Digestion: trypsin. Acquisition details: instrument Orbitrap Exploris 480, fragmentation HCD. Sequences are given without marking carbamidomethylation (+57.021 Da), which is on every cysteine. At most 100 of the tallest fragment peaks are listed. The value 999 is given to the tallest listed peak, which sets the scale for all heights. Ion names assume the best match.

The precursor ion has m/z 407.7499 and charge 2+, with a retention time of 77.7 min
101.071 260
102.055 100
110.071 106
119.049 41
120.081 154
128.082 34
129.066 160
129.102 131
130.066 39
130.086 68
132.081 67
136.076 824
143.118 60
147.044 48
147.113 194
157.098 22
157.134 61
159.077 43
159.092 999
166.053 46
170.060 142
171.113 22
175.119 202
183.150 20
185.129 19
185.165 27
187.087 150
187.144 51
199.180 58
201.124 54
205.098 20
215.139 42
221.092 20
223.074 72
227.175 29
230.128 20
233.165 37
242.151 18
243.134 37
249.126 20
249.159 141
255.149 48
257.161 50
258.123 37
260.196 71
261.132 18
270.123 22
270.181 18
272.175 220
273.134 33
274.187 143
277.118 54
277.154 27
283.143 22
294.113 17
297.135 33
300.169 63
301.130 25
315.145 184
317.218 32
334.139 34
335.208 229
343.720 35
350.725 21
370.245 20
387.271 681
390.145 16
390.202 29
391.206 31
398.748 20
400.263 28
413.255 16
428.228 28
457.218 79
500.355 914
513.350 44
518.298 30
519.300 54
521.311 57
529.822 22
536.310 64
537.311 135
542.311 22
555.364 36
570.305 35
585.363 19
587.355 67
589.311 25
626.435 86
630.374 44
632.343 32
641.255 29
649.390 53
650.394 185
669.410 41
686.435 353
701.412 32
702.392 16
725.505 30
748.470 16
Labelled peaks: a2 = 101.071 | b2 = 129.066 | immonium W = 159.092 | y1 = 175.119 | internal-II-CO = 199.180 | internal-II = 227.175 | internal-AW-CO = 230.128 | y2-NH3 = 257.161 | internal-AW = 258.123 | internal-WI-CO = 272.175 | y2 = 274.187 | b3-H2O = 297.135 | internal-WI = 300.169 | b3 = 315.145 | y5-NH3²⁺ = 335.208 | y5²⁺ = 343.720 | y3-NH3 = 370.245 | y3 = 387.271 | p-H2O²⁺ = 398.748 | internal-WII = 413.255 | b4 = 428.228 | y4 = 500.355 | y5-NH3 = 669.410 | y5 = 686.435
Ranked matches: {"GAWIIVR": "very strong"}
Chemical formula: C39H63N11O8
Calculated monoisotopic mass: 813.4861 Da
Mass error: -1.1 ppm
Bond coverage: 5 of 6
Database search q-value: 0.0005
Measured neutral mass: 813.485 Da
Stretches of unproven order: G1-A2
Likely interfering peptide: YGEFVLLKPR, charge 3, m/z 407.90; its peaks: b2 = 221.092 | y3 = 400.263 | y4 = 513.350 | y5 = 626.435 | y6 = 725.505